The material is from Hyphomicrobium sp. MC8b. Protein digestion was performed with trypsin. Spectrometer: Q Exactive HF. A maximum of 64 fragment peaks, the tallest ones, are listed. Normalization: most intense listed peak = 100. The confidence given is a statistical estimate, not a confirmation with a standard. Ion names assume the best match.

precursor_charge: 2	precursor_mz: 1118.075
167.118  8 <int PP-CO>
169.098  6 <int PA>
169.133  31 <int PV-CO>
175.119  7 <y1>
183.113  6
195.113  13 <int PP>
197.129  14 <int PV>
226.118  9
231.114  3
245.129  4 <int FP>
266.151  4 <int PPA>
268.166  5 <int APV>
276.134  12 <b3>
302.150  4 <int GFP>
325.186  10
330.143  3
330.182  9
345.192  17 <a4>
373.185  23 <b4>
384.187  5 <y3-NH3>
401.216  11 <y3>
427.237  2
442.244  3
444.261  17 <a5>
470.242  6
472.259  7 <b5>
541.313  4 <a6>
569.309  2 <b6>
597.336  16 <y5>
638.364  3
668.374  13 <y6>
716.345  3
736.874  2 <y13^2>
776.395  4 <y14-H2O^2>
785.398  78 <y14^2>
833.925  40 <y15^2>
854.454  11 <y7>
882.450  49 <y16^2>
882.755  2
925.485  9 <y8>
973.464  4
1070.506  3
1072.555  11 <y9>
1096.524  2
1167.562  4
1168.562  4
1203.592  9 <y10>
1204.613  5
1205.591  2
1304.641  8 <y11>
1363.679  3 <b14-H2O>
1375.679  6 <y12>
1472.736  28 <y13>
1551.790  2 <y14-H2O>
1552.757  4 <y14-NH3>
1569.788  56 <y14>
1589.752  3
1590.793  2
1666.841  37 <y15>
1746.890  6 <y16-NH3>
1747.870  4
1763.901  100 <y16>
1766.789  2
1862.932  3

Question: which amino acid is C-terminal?
Arginine, written R.

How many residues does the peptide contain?
Peptide length = 21 residues.

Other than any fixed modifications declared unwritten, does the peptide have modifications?
The answer is no.

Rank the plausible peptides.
{"AGFPVPPPPATMFAWAPVPER": 0.99}

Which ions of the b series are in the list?
b3, b4, b5 and b6.

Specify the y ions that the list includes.
y1, y3, y5, y6, y7, y8, y9, y10, y11, y12, y13, y14, y15 and y16.

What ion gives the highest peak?
The annotation at m/z 1763.901 is y16, which stands for the last 16 residues (PPPPATMFAWAPVPER), charge 1+.

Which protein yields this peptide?
Aminotransferase (SAMN04488557_1553, A0A1I7NC95, Hyphomicrobium facile), residues 312 to 332.